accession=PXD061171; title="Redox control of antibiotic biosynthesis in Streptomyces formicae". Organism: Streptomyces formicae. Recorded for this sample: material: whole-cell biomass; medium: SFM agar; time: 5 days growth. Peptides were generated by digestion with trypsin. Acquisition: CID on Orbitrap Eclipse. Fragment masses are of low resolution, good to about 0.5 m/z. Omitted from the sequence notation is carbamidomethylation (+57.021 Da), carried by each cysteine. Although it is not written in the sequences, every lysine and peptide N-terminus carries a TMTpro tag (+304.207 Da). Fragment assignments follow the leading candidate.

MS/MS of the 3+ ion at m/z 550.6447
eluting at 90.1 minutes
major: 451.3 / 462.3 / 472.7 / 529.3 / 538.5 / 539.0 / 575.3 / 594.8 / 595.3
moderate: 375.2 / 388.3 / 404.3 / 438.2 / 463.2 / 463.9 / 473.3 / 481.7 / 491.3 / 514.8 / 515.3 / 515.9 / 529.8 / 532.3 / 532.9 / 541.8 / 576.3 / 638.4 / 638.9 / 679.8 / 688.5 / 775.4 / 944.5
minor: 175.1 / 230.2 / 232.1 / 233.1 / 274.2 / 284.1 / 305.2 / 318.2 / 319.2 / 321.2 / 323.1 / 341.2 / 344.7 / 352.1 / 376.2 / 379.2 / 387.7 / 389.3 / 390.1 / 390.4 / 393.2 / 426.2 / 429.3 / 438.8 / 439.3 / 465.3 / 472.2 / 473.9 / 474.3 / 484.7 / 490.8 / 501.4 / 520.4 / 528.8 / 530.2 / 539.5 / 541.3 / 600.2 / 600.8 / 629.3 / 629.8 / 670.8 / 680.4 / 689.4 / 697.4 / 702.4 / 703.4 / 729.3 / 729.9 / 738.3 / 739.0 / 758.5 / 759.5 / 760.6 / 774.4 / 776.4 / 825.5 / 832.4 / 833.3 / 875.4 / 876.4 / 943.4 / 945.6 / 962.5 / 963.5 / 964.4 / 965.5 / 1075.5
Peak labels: y2 +VR at 274.2, y3 +T at 375.2, y4 +S at 462.3, y5 +L at 575.3, y6 +L at 688.5, y7 +S at 775.4, y7 2+ at 388.3, y8 +T at 876.4, y8 2+ at 438.8, b1 +W at 491.3, b3 +PD at 703.4, b4 +A at 774.4, b5 +T at 875.4, b6 +S at 962.5, b6 2+ at 481.7, b7 +L at 1075.5, b7 2+ at 538.5, b8 2+ +L at 594.8, b9 2+ +S at 638.4, y9-H2O 2+ at 465.3, b6-H2O at 944.5, b6-H2O 2+ at 472.7, b7-H2O 2+ at 529.3, b9-H2O 2+ at 629.3, b10-H2O 2+ at 679.8, y3 iso1 at 376.2, y4 iso1 at 463.2, y5 iso1 at 576.3, y6 iso1 at 689.4, y7 iso1 at 776.4, b6-H2O iso1 at 945.6, b6 iso1 at 963.5
Best candidate: WPDATSLLSTVR (confident)
PTMs: only the fixed ones
Calculated mass: 1648.9109 Da
Matched intensity: 58%
Bond coverage: 9 of 11
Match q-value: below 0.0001
Order not shown by the fragments: P2-D3, V11-R12